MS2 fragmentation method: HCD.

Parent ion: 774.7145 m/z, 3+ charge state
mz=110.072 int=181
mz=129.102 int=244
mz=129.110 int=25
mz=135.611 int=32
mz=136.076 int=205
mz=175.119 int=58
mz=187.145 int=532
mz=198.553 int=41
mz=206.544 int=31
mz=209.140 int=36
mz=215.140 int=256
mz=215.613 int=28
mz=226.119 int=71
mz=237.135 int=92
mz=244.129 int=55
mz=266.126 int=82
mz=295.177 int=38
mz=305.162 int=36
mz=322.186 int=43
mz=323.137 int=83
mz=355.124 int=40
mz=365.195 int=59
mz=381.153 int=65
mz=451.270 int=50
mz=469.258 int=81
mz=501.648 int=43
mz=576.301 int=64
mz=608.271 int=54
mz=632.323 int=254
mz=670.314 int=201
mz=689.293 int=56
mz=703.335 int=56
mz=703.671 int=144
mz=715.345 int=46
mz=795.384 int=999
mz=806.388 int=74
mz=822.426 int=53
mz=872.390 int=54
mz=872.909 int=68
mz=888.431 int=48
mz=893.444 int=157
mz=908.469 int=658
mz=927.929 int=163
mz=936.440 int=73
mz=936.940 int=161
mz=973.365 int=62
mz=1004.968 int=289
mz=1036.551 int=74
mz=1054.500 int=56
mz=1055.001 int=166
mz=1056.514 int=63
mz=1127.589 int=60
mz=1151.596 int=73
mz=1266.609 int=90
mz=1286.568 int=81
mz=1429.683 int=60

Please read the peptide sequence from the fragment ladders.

A neutral mass of 2321.122 Da follows from the precursor at m/z 774.7145 with charge 3+.

Reading from the C-terminal end, the y series starts at water plus a proton (19.018):
y1 175.119: +156.101 = R
y2 322.186: +147.067 = F
y3 469.258: +147.072 = F
y4 632.323: +163.065 = Y
y5 795.384: +163.061 = Y
y6 908.469: +113.085 = L/I
y7 1036.551: +128.082 = K
y8 1151.596: +115.045 = D
y9 1266.609: +115.013 = D
y10 1429.683: +163.074 = Y
Difference between MH+ and the last y ion: 892.45 = an open gap

For the b series, read from the N-terminus and start from a proton (1.007):
b2 215.140: +214.133 = possibly L/I + T (order not shown)
b4 451.270: +236.130 = possibly H + V (order not shown)
b(n) 822.426: +371.156 = an open gap
b(n) 893.444: +71.018 = A
b(n) 1056.514: +163.070 = Y
b(n) 1286.568: +230.054 = tentatively D + D

Reading, N- to C-terminus: <214.133><236.130><371.156>AYDDKLYYFFR (unresolved stretches are given as masses). I and L are not distinguished.

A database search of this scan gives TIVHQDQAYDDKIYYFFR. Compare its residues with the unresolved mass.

TI accounts for the 214.133 gap (calc. 214.132).
VH accounts for the 236.130 gap (calc. 236.127).
QDQ accounts for the 371.156 gap (calc. 371.144).
Total: 2321.112 Da calculated, 2321.122 Da from the precursor.

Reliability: very high, 99%
Peak assignments: 110.072 = Imm-H, 136.076 = Imm-Y, 175.119 = y1, 187.145 = a2, 209.140 = internal VH-CO, 215.140 = b2, 237.135 = internal VH, 244.129 = internal DK, 266.126 = internal HQ, 305.162 = y2-NH3, 322.186 = y2, 365.195 = internal VHQ, 381.153 = internal HQD, 451.270 = b4, 469.258 = y3, 576.301 = y8++, 632.323 = y4, 670.314 = y15+++, 703.335 = y16+++, 715.345 = y10++, 795.384 = y5, 806.388 = y12-NH3++, 822.426 = b7, 893.444 = b8, 908.469 = y6, 927.929 = y14-NH3++, 936.440 = y14++, 936.940 = y14++ isotope, 1004.968 = y15++, 1036.551 = y7, 1054.500 = y16++, 1056.514 = b9, 1151.596 = y8, 1266.609 = y9, 1286.568 = b11, 1429.683 = y10